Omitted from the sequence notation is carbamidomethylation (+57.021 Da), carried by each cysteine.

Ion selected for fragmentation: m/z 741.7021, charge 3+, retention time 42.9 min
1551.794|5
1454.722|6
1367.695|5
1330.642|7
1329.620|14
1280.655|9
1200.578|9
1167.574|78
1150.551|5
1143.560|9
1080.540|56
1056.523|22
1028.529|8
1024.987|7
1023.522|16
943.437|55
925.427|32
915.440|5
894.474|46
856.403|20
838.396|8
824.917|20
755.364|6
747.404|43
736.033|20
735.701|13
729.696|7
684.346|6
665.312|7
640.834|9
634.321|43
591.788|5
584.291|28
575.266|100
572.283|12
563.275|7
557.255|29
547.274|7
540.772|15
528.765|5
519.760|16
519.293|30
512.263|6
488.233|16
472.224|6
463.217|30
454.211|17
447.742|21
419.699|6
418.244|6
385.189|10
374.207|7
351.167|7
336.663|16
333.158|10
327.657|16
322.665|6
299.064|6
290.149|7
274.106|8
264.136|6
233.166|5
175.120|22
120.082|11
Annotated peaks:
m/z 175.120: y1 +R
m/z 290.149: y2 +D
m/z 418.244: y3 +K
m/z 519.293: y4 +T
m/z 634.321: y5 +D
m/z 747.404: y6 +L
m/z 374.207: y6++
m/z 894.474: y7 +F
m/z 447.742: y7++
m/z 1023.522: y8 +E
m/z 512.263: y8++
m/z 1080.540: y9 +G
m/z 540.772: y9++
m/z 1167.574: y10 +S
m/z 584.291: y10++
m/z 1280.655: y11 +L
m/z 640.834: y11++
m/z 1367.695: y12 +S
m/z 684.346: y12++
m/z 1454.722: y13 +S
m/z 824.917: y15++ +PP
m/z 488.233: b4
m/z 575.266: b5 +S
m/z 336.663: b6++ +P
m/z 385.189: b7++ +P
m/z 856.403: b8 +S
m/z 943.437: b9 +S
m/z 472.224: b9++
m/z 1056.523: b10 +L
m/z 528.765: b10++
m/z 1143.560: b11 +S
m/z 572.283: b11++
m/z 1200.578: b12 +G
m/z 1329.620: b13 +E
m/z 665.312: b13++
m/z 1024.987: b19++
m/z 1150.551: y10-NH3
m/z 557.255: b5-H2O
m/z 327.657: b6-H2O++
m/z 838.396: b8-H2O
m/z 419.699: b8-H2O++
m/z 925.427: b9-H2O
m/z 463.217: b9-H2O++
m/z 519.760: b10-H2O++
m/z 563.275: b11-H2O++
m/z 591.788: b12-H2O++
m/z 547.274: a5
m/z 915.440: a9
m/z 1028.529: a10
m/z 735.701: p-H2O+++
m/z 736.033: p-NH3+++
m/z 274.106: internal SGE
m/z 120.082: F immonium
First choice: REMASPPSSLSGEFLDTKDR - 0.99
Monoisotopic mass: 2222.0637 Da
Precursor mass error: +9.3 ppm
Intensity explained: 93%
Bond coverage: 16 of 19
Protein match: Leukocyte immunoglobulin-like receptor subfamily B member 3 (LILRB3, O75022)
Residues: 553-572
Taxon: Homo sapiens
Precursor neutral mass: 2222.084 Da
Residues the ladder does not order: R1-A4

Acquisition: The sample material stems from Homo sapiens. Peptides were produced with trypsin as the protease. The fragments were produced by HCD.